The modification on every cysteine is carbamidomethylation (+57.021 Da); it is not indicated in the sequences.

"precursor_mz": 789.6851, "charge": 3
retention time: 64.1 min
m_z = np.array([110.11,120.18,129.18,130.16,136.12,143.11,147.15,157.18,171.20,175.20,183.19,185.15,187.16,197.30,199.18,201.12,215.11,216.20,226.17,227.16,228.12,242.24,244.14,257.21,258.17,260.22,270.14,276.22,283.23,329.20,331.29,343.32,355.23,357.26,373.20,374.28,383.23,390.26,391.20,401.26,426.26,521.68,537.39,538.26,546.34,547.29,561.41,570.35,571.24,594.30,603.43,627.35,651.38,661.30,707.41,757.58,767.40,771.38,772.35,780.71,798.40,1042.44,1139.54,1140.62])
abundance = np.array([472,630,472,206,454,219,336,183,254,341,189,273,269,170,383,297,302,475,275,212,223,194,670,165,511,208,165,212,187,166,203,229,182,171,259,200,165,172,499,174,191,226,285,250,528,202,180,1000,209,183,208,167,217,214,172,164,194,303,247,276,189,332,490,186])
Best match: NEFYDATLCNPPFHDSAAAAR, probability 99%
Calculated monoisotopic mass: 2366.0386 Da
Cleavages seen: 10 of 20
Neutral mass: 2366.033 Da
Ion assignments: 175.20 (y1+), 546.34 (y6+), 661.30 (y7+), 331.29 (y7++), 798.40 (y8+), 1042.44 (y10+), 521.68 (y10++), 1139.54 (y11+), 570.35 (y11++), 627.35 (y12++), 707.41 (y13++), 244.14 (b2+), 391.20 (b3+), 157.18 (y1-H2O+), 226.17 (b2-H2O+), 373.20 (b3-H2O+), 216.20 (a2+), 110.11 (imm H), 120.18 (imm F), 136.12 (imm Y), 547.29 (y6+ isotope), 1140.62 (y11+ isotope)

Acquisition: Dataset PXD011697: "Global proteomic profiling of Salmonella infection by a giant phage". Conditions of this sample: organism: Salmonella enterica serovar Typhimurium; material: cells; medium: M9CA medium with glucose. The proteins underwent trypsin digestion. Mass spectrometer used: Orbitrap Fusion Lumos. MS2 resolution: low (0.5 m/z tolerance).